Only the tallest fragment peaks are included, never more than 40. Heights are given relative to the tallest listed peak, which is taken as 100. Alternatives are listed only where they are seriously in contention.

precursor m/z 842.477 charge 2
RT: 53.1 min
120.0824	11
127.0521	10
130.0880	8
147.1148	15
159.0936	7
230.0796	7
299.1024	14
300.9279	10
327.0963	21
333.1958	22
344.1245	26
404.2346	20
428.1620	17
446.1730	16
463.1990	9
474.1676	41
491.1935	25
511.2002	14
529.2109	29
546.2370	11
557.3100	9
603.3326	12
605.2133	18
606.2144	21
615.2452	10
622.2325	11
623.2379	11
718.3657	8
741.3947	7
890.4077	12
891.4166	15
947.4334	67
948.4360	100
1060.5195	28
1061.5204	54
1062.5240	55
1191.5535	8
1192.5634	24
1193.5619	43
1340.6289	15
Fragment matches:
147.1148: y1
130.0880: y1-NH3
404.2346: b8-NH3++
Rank 1: NGGRIVINDKDQNLK - uncertain, 45%; else VINDVLTLQMPNQAK - outside chance, 15%; else other - uncertain, 40%
The evidence is split between these peptides.
Neutral mass: 1682.939 Da

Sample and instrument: Sample details: material: bacterial cells; medium: meat simulation medium; time: exponential growth phase. Peptides were produced with trypsin as the protease. Measured on Q Exactive HF-X (HCD).